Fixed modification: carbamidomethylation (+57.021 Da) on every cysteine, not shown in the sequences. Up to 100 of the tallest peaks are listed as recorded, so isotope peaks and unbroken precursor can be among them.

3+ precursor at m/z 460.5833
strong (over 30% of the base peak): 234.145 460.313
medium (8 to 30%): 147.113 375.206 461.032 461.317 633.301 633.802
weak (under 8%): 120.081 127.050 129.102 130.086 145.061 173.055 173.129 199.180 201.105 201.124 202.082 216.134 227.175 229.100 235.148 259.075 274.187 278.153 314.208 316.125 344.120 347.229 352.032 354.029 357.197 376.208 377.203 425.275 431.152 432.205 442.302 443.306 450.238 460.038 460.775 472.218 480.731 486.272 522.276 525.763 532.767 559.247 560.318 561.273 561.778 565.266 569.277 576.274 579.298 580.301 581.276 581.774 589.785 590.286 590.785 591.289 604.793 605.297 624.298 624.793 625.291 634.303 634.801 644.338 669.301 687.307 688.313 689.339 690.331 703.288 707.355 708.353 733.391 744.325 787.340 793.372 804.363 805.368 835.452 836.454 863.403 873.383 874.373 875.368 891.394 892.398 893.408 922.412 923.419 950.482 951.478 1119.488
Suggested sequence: KMPQYQKELSK
ID confidence: high
Mods: none
Monoisotopic mass: 1378.7279 Da
Mass error: +0.1 ppm
Intensity explained: 16%
Bond coverage: 4 of 10
Source protein: Syntaxin-binding protein 1 (Stxbp1, O08599)
Protein positions: 333-343
Species: Mus musculus
Measured neutral mass: 1378.728 Da
Residues the ladder does not order: K1-P3, Q4-E8
Assigned peaks: 129.102 is y1-H2O | 130.086 is y1-NH3 | 147.113 is y1 | 216.134 is y2-H2O | 234.145 is y2 | 235.148 is y2+i | 347.229 is y3 | 357.197 is b3

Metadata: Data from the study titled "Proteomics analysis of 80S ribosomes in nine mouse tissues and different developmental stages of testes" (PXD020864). Organism of origin: Mus musculus. Sample conditions: material: liver; time: adult; extract: 80S ribosome (monosome) proteins. Enzyme: trypsin. The instrument in this experiment was Orbitrap Fusion Lumos; ions were fragmented by HCD.